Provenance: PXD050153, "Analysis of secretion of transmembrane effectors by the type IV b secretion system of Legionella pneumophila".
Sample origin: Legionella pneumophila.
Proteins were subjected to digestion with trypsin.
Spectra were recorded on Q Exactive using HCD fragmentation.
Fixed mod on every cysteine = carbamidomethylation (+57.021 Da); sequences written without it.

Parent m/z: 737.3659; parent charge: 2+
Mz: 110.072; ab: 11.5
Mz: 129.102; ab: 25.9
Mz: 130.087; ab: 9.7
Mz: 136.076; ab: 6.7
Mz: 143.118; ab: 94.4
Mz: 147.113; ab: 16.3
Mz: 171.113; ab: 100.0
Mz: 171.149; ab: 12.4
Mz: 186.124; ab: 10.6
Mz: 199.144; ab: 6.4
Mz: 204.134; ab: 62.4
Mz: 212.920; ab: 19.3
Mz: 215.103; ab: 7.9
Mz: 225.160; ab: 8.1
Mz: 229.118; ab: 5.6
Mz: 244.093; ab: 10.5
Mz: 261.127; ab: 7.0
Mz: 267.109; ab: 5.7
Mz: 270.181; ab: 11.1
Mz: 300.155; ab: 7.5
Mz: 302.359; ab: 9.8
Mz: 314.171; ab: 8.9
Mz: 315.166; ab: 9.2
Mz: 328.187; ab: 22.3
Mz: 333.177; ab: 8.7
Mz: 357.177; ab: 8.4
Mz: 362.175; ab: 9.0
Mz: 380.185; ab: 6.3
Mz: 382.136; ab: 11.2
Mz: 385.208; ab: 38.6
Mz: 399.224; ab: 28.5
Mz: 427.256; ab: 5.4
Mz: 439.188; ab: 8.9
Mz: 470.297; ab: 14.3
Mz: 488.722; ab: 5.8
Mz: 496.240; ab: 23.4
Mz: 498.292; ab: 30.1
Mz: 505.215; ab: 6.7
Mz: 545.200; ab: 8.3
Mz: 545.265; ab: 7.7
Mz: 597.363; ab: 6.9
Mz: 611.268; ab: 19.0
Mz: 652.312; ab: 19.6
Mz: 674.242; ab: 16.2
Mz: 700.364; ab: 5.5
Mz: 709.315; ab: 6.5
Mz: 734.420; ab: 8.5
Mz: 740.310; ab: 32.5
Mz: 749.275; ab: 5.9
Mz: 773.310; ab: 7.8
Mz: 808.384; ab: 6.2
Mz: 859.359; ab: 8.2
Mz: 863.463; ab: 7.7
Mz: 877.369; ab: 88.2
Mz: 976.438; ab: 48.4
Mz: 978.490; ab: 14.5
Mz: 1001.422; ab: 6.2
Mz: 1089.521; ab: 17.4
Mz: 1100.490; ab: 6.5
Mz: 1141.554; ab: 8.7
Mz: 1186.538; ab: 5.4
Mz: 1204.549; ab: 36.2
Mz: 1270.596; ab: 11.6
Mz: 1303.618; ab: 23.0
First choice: AVVDLVHEDYEGK
Reliability: 99%
Alternatives: none close
Mods: none
Elemental formula: C65H100N16O23
Calculated mass: 1472.7147 Da
Matched intensity: 84%
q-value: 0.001
Order not shown by the fragments: A1-V2
Fragment matches: imm(H) = 110.072; y1-H2O = 129.102; y1-NH3 = 130.087; imm(Y) = 136.076; a2 = 143.118; y1 = 147.113; b2 = 171.113; internal-VV-CO = 171.149; y2-H2O = 186.124; internal-VV = 199.144; y2 = 204.134; internal-VD = 215.103; internal-DL = 229.118; internal-HE = 267.109; b3 = 270.181; internal-VVD = 314.171; y3-H2O = 315.166; internal-VDL = 328.187; y3 = 333.177; internal-HED = 382.136; b4 = 385.208; internal-VVDL = 427.256; y7^2 = 439.188; a5 = 470.297; y8^2 = 488.722; y4 = 496.240; b5 = 498.292; internal-HEDY = 545.200; y9^2 = 545.265; b6 = 597.363; y5 = 611.268; y11^2 = 652.312; b7 = 734.420; y6 = 740.310; y7-H2O = 859.359; b8 = 863.463; y7 = 877.369; y8 = 976.438; b9 = 978.490; y9 = 1089.521; b10 = 1141.554; y10-H2O = 1186.538; y10 = 1204.549; b11 = 1270.596; y11 = 1303.618